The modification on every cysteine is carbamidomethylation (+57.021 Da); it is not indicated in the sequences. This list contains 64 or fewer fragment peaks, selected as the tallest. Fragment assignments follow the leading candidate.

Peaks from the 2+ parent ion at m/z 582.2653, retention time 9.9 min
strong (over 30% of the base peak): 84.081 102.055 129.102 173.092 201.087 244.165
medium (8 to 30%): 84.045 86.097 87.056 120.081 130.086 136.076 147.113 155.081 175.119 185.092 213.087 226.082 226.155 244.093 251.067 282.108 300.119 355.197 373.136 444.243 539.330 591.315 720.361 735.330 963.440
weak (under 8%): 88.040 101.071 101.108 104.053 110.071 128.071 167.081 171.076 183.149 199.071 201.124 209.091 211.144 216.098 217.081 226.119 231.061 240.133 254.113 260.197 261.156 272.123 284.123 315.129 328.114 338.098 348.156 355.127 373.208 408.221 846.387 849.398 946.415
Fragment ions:
y1 147.11
y2 244.17
y3 373.21
y4 444.24
y5 591.32
y6 720.36
y7 849.40
y8 963.44
b2 201.09
b3 315.13
y1-18 129.10
y1-17 130.09
y2-18 226.16
y3-18 355.20
y8-17 946.42
a2 173.09
int(EN-28) 216.10
int(EN-18) 226.08
int(EN) 244.09
int(EFA) 348.16
int(ENE-18) 355.13
int(ENE) 373.14
Imm-E-18 84.05
Imm-K-17 84.08
Imm-N 87.06
Imm-K 101.11
Imm-E 102.06
Imm-F 120.08
Assignment: AENEEFAEPK (0.99)
Modified residues: none
Calculated mass: 1162.5142 Da
Mass error: +1.6 ppm
Explained intensity: 71%
Bond coverage: 8 of 9
Precursor neutral mass: 1162.516 Da
Order taken from the database: A1-E2

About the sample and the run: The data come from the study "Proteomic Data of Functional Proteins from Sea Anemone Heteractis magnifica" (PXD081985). Experimental condition: organism: Heteractis magnifica; material: tentacle tissue. Cleaved with trypsin. Tandem mass spectra were obtained on Q Exactive by means of HCD fragmentation.